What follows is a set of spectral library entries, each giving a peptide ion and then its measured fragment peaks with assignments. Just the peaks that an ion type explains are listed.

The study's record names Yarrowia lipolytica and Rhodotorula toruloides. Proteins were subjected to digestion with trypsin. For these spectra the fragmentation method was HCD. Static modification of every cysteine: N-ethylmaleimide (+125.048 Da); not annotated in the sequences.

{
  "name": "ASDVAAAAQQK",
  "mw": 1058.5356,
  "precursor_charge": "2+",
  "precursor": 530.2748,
  "mass": [129.102, 130.085, 131.080, 141.065, 147.112, 159.076, 187.107, 214.117, 215.102, 242.149, 256.092, 257.159, 274.103, 275.171, 286.137, 302.133, 342.177, 344.188, 345.176, 355.160, 373.171, 385.217, 386.202, 403.228, 416.213, 426.197, 444.208, 474.266, 515.247, 545.304, 586.284, 616.341, 670.348, 687.378, 786.448, 901.474, 988.510],
  "intensity": [2, 2, 5, 3, 3, 7, 12, 2, 3, 2, 23, 3, 38, 6, 2, 3, 2, 2, 20, 4, 15, 3, 5, 5, 5, 5, 12, 16, 3, 29, 4, 55, 4, 100, 16, 19, 3],
  "assignment": ["y1-H2O", "y1-NH3", "a2", "b2-H2O", "y1", "b2", "int DV-CO", "int AAA", "int DV", "int VAA", "b3-H2O", "y2-H2O", "b3", "y2", "int DVA", "int SDV", "int AAAQ", "y7^2", "a4", "b4-H2O", "b4", "y8-NH3^2", "y3-NH3", "y3", "a5", "b5-H2O", "b5", "y4", "b6", "y5", "b7", "y6", "y7-NH3", "y7", "y8", "y9", "y10"]
}
Probability: 99%

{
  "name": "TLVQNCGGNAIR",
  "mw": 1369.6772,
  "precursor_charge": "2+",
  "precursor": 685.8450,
  "mass": [175.118, 187.143, 215.138, 228.133, 243.107, 288.202, 296.195, 314.206, 342.177, 359.239, 408.193, 442.265, 465.214, 473.283, 520.730, 529.243, 530.303, 538.301, 539.281, 556.307, 570.268, 578.779, 587.325, 626.806, 676.841, 815.380, 912.393, 929.423, 1040.454, 1057.481, 1066.453, 1139.518, 1156.549],
  "intensity": [11, 67, 71, 18, 3, 5, 3, 13, 3, 5, 2, 3, 2, 2, 4, 10, 7, 1, 2, 2, 8, 18, 27, 1, 3, 36, 5, 100, 24, 95, 2, 5, 62],
  "assignment": ["y1", "a2", "b2", "int VQ", "int QN", "y2", "b3-H2O", "b3", "int VQN", "y3", "y7^2", "b4", "y8^2", "y4", "y9-NH3^2", "y9^2", "y5", "b5-H2O", "b5-NH3", "b5", "y10-NH3^2", "y10^2", "y6", "y11-NH3^2", "precursor-H2O^2", "y7", "y8-NH3", "y8", "y9-NH3", "y9", "b10-NH3", "y10-NH3", "y10"]
}
Probability: 99%